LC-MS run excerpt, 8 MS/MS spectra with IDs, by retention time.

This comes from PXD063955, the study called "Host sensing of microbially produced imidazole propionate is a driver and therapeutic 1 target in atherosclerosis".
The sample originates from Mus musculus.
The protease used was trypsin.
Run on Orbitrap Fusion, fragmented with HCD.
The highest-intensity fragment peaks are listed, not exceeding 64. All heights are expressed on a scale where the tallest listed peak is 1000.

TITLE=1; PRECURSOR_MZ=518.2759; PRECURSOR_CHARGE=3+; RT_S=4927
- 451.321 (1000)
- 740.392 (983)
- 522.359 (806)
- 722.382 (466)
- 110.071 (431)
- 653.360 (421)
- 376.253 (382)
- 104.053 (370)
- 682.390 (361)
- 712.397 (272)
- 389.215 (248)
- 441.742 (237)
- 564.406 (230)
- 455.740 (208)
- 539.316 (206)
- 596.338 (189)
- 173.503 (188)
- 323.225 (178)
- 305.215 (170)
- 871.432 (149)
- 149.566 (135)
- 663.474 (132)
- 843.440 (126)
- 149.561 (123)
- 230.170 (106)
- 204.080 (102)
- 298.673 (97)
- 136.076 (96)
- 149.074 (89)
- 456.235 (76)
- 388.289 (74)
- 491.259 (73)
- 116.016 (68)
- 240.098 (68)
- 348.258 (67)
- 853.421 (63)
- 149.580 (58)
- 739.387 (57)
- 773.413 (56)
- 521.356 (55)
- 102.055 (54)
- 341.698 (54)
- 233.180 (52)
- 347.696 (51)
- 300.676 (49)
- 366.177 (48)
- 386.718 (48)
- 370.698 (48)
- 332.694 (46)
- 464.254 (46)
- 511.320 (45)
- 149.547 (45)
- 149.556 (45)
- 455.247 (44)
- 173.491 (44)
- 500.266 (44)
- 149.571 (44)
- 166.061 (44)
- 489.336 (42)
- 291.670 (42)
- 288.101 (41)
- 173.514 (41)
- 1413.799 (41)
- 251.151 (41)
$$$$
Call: [TMTpro]-AYGGSMC[Carbamidomethyl]AK[TMTpro], 0.99
PTMs: a TMTpro tag on the N-terminus, carbamidomethylation on C7 and a TMTpro tag on K9 | Theoretical neutral mass: 1551.8035 Da | From protein: Large ribosomal subunit protein eL34 (Rpl34, Q9D1R9)
Assigned peaks: y1 at 451.321 | y2 at 522.359 | y3 at 682.390 | y3++ at 341.698 | b1 at 376.253 | b2 at 539.316 | b3 at 596.338 | b4 at 653.360 | b5 at 740.392 | b6 at 871.432 | b5-H2O at 722.382 | b6-H2O at 853.421 | a1 at 348.258 | a2 at 511.320 | a5 at 712.397 | a6 at 843.440 | imm. M at 104.053 | imm. Y at 136.076 | intact tag at 305.215

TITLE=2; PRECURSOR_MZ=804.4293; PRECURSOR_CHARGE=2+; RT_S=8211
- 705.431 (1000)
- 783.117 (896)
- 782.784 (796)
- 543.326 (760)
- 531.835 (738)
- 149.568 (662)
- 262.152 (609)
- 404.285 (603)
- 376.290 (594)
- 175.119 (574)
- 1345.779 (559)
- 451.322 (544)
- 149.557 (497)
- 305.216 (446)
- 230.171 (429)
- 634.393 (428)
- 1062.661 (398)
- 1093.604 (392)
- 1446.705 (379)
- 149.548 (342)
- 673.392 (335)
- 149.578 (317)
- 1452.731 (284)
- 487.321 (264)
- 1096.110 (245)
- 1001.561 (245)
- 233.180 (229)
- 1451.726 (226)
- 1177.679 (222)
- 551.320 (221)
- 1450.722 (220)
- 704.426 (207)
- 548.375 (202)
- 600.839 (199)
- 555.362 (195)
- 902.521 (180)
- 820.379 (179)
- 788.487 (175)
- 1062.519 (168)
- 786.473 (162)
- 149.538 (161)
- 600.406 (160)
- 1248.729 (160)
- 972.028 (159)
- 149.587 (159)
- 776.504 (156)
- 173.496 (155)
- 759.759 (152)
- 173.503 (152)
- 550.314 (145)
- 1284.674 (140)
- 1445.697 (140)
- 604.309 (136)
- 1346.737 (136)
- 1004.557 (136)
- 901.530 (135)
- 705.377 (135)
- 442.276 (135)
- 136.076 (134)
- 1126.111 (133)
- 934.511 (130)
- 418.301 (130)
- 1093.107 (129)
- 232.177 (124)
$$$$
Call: [TMTpro]-LQLESELNDSR, 0.90
PTMs: a TMTpro tag on the N-terminus | Theoretical neutral mass: 1606.8487 Da | From protein: LEK1 (Cenpf, Q155P7)
Assigned peaks: y1 at 175.119 | y2 at 262.152 | y5 at 604.309 | y7 at 820.379 | y9 at 1062.519 | b1 at 418.301 | b4 at 788.487 | b6 at 1004.557 | b9 at 1346.737 | intact tag at 305.216
Looks chimeric with: [TMTpro]-VM[Oxidation]LGETNPADSK[TMTpro]PGTIR [z=3] - y5 at 543.326 | b2 at 551.320 | y7 at 1062.661 | y9 at 1248.729 | y10 at 1345.779

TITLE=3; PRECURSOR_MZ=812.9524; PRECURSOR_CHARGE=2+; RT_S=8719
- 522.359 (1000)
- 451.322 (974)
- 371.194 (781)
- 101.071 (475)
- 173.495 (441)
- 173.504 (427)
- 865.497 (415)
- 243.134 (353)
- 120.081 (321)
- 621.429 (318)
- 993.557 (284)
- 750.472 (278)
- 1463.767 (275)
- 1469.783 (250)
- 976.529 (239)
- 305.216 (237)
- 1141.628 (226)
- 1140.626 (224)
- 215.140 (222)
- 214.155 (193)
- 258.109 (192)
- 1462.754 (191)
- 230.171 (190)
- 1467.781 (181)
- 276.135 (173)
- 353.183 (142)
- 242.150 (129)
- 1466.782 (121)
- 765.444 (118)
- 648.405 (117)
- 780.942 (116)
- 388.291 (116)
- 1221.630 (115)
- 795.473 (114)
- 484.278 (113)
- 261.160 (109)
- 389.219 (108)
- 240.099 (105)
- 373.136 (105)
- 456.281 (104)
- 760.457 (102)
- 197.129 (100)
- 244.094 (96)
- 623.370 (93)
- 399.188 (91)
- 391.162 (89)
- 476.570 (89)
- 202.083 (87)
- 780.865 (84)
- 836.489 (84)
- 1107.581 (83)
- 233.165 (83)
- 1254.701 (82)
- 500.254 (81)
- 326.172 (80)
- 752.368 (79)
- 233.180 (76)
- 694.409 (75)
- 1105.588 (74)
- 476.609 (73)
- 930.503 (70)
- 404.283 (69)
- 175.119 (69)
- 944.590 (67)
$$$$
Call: [TMTpro]-VNELIATGQYGR, 0.90
PTMs: a TMTpro tag on the N-terminus | Theoretical neutral mass: 1623.8905 Da | From protein: Large ribosomal subunit protein bL21m (Mrpl21, Q9D1N9)
Assigned peaks: y1 at 175.119 | y7 at 752.368 | y10 at 1107.581 | y11 at 1221.630 | b1 at 404.283 | b4 at 760.457 | b6 at 944.590 | imm. Q at 101.071 | intact tag at 305.216

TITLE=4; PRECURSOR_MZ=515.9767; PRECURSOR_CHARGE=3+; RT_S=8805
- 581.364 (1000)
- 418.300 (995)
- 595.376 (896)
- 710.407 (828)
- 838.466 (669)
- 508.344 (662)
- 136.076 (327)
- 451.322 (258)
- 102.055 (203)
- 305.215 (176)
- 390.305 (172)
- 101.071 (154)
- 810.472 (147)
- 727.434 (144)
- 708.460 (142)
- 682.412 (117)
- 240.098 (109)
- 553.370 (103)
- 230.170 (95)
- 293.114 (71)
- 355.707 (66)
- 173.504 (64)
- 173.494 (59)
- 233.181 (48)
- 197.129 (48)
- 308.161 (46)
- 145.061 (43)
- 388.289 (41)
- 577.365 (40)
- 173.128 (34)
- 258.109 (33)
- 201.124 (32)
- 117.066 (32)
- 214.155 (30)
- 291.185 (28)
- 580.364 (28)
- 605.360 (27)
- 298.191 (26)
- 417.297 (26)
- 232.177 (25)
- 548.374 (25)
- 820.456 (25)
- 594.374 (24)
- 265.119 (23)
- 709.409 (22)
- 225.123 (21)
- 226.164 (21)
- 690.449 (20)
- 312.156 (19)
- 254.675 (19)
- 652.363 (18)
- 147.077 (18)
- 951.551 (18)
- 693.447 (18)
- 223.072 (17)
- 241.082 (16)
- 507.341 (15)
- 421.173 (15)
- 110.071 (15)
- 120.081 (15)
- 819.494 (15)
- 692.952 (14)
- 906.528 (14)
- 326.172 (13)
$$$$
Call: [TMTpro]-LYEQLSGK[TMTpro], 0.99
PTMs: a TMTpro tag on the N-terminus and a TMTpro tag on K8 | Theoretical neutral mass: 1544.9059 Da | From protein: Phosphatidylethanolamine-binding protein 1 (Pebp1, P70296)
Assigned peaks: y1 at 451.322 | y1++ at 226.164 | y2 at 508.344 | y2++ at 254.675 | y3 at 595.376 | y3++ at 298.191 | y4 at 708.460 | b1 at 418.300 | b2 at 581.364 | b3 at 710.407 | b4 at 838.466 | b5 at 951.551 | y3-H2O at 577.365 | y4-H2O at 690.449 | y5-NH3 at 819.494 | b4-H2O at 820.456 | a1 at 390.305 | a2 at 553.370 | a3 at 682.412 | a4 at 810.472 | int SG-CO at 117.066 | int SG at 145.061 | int LS-CO at 173.128 | int LS at 201.124 | int EQ-H2O at 240.098 | int EQ at 258.109 | int YE-CO at 265.119 | int YE at 293.114 | int YEQ at 421.173 | imm. Q at 101.071 | imm. E at 102.055 | imm. Y at 136.076 | intact tag at 305.215

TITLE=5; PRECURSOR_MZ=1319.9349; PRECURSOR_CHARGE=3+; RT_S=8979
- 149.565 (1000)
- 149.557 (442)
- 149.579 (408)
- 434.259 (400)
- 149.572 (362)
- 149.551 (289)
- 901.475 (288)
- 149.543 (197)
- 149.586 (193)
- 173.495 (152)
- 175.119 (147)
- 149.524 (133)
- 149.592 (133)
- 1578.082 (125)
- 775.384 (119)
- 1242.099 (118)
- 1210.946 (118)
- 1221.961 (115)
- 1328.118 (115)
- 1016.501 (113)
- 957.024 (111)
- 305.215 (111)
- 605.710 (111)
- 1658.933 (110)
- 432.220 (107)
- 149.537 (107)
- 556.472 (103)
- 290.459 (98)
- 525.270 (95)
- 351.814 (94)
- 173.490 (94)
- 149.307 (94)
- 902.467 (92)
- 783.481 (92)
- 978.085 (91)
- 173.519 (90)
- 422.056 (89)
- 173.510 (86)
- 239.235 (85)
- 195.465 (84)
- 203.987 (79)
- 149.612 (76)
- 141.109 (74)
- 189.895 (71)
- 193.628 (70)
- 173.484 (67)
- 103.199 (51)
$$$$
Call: [TMTpro]-EPEDINADDEVEDTC[Carbamidomethyl]DNK[TMTpro]EDDLGAVEEQR, 0.90
PTMs: a TMTpro tag on the N-terminus, carbamidomethylation on C15 and a TMTpro tag on K18 | Theoretical neutral mass: 3956.7839 Da | From protein: Oxysterol-binding protein (Osbpl11, G5E8A0)
Assigned peaks: y1 at 175.119 | y3 at 432.220 | y8 at 901.475 | y9 at 1016.501 | y20++ at 1328.118 | b1 at 434.259 | b4 at 775.384 | intact tag at 305.215

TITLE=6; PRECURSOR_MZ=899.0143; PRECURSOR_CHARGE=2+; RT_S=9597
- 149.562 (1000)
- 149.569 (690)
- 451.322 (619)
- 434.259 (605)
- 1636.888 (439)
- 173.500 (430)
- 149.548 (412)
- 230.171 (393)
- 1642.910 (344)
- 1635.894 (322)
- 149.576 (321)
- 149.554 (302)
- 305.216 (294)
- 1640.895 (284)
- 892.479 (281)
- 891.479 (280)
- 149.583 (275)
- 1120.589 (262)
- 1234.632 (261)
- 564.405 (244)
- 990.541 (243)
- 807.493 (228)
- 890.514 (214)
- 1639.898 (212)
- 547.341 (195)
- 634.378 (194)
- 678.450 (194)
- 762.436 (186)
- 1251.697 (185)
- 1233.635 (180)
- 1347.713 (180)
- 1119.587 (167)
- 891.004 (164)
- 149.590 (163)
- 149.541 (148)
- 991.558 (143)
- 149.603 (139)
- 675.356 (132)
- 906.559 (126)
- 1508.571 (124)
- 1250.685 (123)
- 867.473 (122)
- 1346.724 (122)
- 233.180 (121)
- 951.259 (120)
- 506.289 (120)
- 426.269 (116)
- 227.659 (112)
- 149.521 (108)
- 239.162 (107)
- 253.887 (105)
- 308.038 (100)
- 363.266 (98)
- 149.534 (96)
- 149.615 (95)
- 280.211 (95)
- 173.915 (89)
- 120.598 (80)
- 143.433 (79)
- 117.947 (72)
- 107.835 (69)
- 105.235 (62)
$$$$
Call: [TMTpro]-ELSQEVENLK[TMTpro], 0.99
PTMs: a TMTpro tag on the N-terminus and a TMTpro tag on K10 | Theoretical neutral mass: 1796.0177 Da | From protein: Filamin A-interacting protein 1-like (Filip1l, Q6P6L0)
Assigned peaks: y1 at 451.322 | y2 at 564.405 | y3 at 678.450 | y4 at 807.493 | y5 at 906.559 | y8 at 1250.685 | b1 at 434.259 | b2 at 547.341 | b3 at 634.378 | b4 at 762.436 | b5 at 891.479 | b6 at 990.541 | b7 at 1119.587 | b8 at 1233.635 | b9 at 1346.724 | precursor-NH3++ at 890.514 | intact tag at 305.216 | b5 M+1 at 892.479 | b8 M+1 at 1234.632 | y8 M+1 at 1251.697

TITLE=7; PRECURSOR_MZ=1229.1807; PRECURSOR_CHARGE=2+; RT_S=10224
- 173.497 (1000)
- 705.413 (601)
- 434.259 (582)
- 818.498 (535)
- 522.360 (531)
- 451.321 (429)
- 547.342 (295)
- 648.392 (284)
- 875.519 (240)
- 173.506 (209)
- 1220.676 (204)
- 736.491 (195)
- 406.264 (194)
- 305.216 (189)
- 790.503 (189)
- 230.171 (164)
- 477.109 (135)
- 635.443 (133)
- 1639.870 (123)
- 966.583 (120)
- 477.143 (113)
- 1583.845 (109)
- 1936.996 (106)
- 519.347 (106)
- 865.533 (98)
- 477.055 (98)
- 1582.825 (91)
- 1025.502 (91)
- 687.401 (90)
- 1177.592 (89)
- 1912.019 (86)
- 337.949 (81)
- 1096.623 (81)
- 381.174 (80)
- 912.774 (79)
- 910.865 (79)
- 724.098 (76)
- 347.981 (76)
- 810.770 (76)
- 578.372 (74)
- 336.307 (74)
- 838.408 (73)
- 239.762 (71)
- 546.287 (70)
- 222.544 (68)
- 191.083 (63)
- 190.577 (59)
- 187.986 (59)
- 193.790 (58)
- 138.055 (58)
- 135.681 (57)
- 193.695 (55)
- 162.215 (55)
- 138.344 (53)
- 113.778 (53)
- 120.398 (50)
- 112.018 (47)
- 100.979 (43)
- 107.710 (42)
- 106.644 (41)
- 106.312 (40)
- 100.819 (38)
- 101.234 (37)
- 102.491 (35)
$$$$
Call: [TMTpro]-EITGIGPSTTTETETIAK[TMTpro], 0.99
PTMs: a TMTpro tag on the N-terminus and a TMTpro tag on K18 | Theoretical neutral mass: 2456.3507 Da | From protein: Vacuolar protein sorting-associated protein 26A (Vps26a, P40336)
Assigned peaks: y1 at 451.321 | y2 at 522.360 | y3 at 635.443 | y4 at 736.491 | y5 at 865.533 | y6 at 966.583 | y13 at 1639.870 | b1 at 434.259 | b2 at 547.342 | b3 at 648.392 | b4 at 705.413 | b5 at 818.498 | b6 at 875.519 | b4-H2O at 687.401 | a1 at 406.264 | a2 at 519.347 | a5 at 790.503 | precursor-NH3++ at 1220.676 | intact tag at 305.216

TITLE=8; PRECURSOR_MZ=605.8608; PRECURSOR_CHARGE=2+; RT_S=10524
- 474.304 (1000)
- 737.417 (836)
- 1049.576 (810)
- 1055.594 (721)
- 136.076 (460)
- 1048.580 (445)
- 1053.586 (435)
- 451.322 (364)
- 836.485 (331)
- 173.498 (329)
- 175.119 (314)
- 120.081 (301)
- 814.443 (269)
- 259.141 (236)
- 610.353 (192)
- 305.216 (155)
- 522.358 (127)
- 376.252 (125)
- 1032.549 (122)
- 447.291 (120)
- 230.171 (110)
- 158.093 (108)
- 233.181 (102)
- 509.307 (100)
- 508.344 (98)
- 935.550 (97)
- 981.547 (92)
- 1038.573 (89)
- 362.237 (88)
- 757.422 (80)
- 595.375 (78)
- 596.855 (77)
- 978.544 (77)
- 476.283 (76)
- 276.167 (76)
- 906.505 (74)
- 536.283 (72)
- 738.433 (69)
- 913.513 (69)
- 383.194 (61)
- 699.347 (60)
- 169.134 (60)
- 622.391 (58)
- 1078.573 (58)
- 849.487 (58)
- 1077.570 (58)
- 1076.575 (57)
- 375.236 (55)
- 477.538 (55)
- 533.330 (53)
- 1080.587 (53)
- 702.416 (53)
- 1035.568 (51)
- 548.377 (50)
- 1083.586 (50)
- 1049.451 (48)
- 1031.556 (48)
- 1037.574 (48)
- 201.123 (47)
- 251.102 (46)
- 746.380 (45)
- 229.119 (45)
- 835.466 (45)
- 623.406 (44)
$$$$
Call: [TMTpro]-GFLDVVTR, 0.99
PTMs: a TMTpro tag on the N-terminus | Theoretical neutral mass: 1209.7042 Da | From protein: UDP-N-acetylhexosamine pyrophosphorylase-like protein 1 (Uap1l1, Q3TW96)
Assigned peaks: y1 at 175.119 | y2 at 276.167 | y3 at 375.236 | y4 at 474.304 | y6 at 702.416 | y7 at 849.487 | b1 at 362.237 | b2 at 509.307 | b3 at 622.391 | b4 at 737.417 | b5 at 836.485 | b6 at 935.550 | y1-NH3 at 158.093 | y2-NH3 at 259.141 | precursor-H2O++ at 596.855 | imm. F at 120.081 | intact tag at 305.216